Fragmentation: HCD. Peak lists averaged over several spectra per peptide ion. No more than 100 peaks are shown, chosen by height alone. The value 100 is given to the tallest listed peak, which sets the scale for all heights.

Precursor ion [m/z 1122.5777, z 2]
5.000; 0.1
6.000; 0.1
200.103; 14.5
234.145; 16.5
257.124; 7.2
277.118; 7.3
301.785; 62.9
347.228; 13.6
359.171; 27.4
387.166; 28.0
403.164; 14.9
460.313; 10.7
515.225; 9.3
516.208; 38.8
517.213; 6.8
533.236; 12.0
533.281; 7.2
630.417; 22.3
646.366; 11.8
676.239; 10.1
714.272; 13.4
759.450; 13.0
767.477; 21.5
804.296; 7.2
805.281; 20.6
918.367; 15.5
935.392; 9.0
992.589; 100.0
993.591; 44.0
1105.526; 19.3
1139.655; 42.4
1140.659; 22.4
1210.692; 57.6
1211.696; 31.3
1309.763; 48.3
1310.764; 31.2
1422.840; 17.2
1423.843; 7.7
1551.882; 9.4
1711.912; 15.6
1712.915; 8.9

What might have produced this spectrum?
  QAGFEC(+57.02)EIVAFPQHGLLLSK (high)

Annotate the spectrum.
200.103: b2, 234.145: y2, 257.124: b3, 277.118: FE internal, 347.228: y3, 387.166: b4-NH3, 403.164: C(+57.02)EI internal, 460.313: y4, 515.225: b5-H2O, 516.208: b5-NH3, 517.213: b5-NH3+i, 533.236: b5, 533.281: PQHGL internal, 630.417: y6, 646.366: PQHGLL internal, 676.239: b6-NH3, 767.477: y7, 804.296: b7-H2O, 805.281: b7-NH3, 918.367: b8-NH3, 935.392: b8, 992.589: y9, 993.591: y9+i, 1139.655: y10, 1140.659: y10+i, 1210.692: y11, 1211.696: y11+i, 1309.763: y12, 1310.764: y12+i, 1422.840: y13, 1423.843: y13+i, 1551.882: y14, 1711.912: y15, 1712.915: y15+i

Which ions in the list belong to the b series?
b2, b3, b5 and b8.

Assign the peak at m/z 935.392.
The peak at m/z 935.392 is assigned to b8, which represents the first 8 residues (QAGFECEI), charge 1+.

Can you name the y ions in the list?
y2, y3, y4, y6, y7, y9, y10, y11, y12, y13, y14 and y15.